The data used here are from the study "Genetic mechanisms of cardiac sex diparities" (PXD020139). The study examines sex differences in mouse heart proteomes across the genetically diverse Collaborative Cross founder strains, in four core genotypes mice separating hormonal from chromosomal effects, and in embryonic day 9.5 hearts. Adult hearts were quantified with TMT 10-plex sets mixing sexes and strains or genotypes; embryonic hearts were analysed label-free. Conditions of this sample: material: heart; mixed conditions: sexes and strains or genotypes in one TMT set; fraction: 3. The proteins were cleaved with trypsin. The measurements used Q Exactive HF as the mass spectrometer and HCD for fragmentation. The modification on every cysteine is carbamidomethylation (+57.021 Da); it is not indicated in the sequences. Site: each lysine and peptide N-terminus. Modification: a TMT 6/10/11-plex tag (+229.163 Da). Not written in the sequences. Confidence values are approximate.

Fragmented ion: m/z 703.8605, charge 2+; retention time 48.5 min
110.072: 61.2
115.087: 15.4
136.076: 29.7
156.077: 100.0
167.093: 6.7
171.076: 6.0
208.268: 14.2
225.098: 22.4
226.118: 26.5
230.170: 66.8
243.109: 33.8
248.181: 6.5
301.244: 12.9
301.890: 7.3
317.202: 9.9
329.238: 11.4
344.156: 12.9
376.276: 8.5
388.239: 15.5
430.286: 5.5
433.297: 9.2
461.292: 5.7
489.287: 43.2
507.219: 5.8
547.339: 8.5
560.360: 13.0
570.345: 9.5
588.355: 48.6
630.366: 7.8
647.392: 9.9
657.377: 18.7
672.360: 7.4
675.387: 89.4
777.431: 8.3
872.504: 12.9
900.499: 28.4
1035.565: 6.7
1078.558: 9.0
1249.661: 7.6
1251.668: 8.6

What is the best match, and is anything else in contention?
1. SATVSPQYTSH (prob. 99%)

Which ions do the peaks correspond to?
110.072 [imm H]; 136.076 [imm Y]; 156.077 [y1]; 225.098 [y2-H2O]; 226.118 [internal-PQ]; 230.170 [whole tag]; 243.109 [y2]; 317.202 [b1]; 344.156 [y3]; 388.239 [b2]; 461.292 [a3]; 489.287 [b3]; 507.219 [y4]; 560.360 [a4]; 570.345 [b4-H2O]; 588.355 [b4]; 647.392 [a5]; 657.377 [b5-H2O]; 675.387 [b5]; 872.504 [a7]; 900.499 [b7]

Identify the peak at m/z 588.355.
The ion observed at m/z 588.355 is b4. It represents the first 4 residues (SATV), charge 1+.